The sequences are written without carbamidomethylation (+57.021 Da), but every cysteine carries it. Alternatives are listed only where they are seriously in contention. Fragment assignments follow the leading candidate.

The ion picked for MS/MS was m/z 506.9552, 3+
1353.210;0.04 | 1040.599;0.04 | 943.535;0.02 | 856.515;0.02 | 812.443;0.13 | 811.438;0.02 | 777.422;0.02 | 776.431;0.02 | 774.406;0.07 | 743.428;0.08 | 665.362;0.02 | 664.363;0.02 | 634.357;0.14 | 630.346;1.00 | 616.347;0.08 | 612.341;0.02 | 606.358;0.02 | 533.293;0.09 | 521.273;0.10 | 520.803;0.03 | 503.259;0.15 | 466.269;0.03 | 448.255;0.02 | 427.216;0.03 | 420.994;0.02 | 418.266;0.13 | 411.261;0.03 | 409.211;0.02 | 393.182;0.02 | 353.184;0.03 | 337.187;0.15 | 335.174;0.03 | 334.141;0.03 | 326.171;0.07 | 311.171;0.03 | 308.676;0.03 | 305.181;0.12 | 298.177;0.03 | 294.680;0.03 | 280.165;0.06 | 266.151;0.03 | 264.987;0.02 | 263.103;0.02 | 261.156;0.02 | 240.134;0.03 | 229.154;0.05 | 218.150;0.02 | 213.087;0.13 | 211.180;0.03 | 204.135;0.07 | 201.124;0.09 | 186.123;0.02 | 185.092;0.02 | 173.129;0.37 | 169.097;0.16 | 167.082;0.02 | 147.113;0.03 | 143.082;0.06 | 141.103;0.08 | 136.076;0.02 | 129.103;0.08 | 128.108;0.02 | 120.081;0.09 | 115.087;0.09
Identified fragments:
147.11: y1
204.14: y2
305.18: y3
418.27: y4
533.29: y5
630.35: y6
743.43: y7
856.52: y8
1040.60: y10
520.80: y10++
143.08: b2
240.13: b3
311.17: b4
776.43: b9
129.10: y1-H2O
186.12: y2-H2O
201.12: y4-NH3++
612.34: y6-H2O
115.09: a2
141.10: int AP-CO
167.08: int PS-H2O
169.10: int AP
185.09: int PS
213.09: int PD
266.15: int PAP
280.17: int PSL-H2O
298.18: int PSL
326.17: int LPD
337.19: int APAP
353.18: int PAPS
411.26: int PSLL
427.22: int PDLT
466.27: int PAPSL
521.27: int PAPAPS
Interpretation: AAPAPAPSLLPDLTGK
Posterior probability: 0.99
Molecular formula: C69H115N17O21
Calculated mass: 1517.8453 Da
Matched intensity: 65%
Backbone bonds with an ion: 12 of 15
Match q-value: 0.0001
Neutral mass: 1517.844 Da
Stretches of unproven order: P5-A6, P7-S8

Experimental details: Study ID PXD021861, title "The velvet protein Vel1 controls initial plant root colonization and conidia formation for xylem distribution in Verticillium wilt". The sample was prepared from Verticillium dahliae JR2. Experimental condition: strain: JR2; material: mycelium; medium: potato dextrose medium; time: 72 h growth; extract: GFP-Trap affinity pull-down. The protein sample was treated with trypsin for digestion. What were the spectra measured on? Q Exactive HF. Processing: isotope clusters collapsed and converted to charge 1; other peaks left as measured.